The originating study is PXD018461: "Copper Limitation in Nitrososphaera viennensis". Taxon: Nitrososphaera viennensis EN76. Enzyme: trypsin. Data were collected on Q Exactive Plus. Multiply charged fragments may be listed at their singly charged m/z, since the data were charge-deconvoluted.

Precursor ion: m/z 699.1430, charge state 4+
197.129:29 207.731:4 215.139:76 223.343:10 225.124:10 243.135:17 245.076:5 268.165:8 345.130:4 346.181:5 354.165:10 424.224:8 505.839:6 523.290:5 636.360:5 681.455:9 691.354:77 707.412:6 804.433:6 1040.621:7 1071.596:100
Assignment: EIEINDPGLKTAISLKPAVLPNTFGR
Posterior probability: 60%
Could also be: none of these, probability 40%
Marked peaks: 691.354: y(6)+, 346.181: y(6)++, 804.433: y(7)+, 1071.596: y(10)+, 1040.621: y(20)++, 243.135: b(2)+, 225.124: b(2)-H2O+, 354.165: b(3)-H2O+, 215.139: a(2)+, 268.165: int. PGL